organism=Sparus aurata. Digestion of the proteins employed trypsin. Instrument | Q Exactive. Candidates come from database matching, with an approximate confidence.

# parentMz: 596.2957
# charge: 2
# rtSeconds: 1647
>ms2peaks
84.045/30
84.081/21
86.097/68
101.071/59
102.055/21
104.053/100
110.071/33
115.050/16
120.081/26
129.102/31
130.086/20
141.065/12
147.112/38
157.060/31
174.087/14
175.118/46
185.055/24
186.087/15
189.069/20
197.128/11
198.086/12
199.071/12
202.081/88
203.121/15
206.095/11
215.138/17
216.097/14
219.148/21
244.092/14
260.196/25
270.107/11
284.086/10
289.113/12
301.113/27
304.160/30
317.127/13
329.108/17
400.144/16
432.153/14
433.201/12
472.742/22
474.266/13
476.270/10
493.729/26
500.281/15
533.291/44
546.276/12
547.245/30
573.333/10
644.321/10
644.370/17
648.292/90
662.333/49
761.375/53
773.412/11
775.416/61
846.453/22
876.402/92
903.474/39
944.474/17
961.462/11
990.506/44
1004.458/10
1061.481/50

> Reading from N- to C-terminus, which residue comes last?
K, lysine.

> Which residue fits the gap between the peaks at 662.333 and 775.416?
Difference 113.083, in line with leucine or isoleucine (L/I) (residue mass 113.084).

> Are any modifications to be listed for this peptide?
No modifications to list.

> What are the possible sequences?
SNSGALEGSEIK (high)

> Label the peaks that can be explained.
84.05 is imm. E-18, 84.08 is imm. K-17, 86.10 is imm. L/I, 102.06 is imm. E, 129.10 is y1-18, 130.09 is y1-17, 147.11 is y1, 174.09 is a2, 185.06 is b2-17, 198.09 is internal SGA-18, 202.08 is b2, 216.10 is internal SGA, 260.20 is y2, 289.11 is b3, 329.11 is b4-17, 400.14 is b5-17, 476.27 is y4, 533.29 is y5, 644.32 is y6-18, 662.33 is y6, 775.42 is y7, 846.45 is y8, 903.47 is y9, 990.51 is y10
Probable second peptide in the scan: MGQDLTNEER [z=2] - 175.12 is y1, 189.07 is b2, 304.16 is y2, 317.13 is b3, 432.15 is b4, 433.20 is y3, 547.25 is y4, 648.29 is y5, 761.38 is y6, 876.40 is y7, 1004.46 is y8, 1061.48 is y9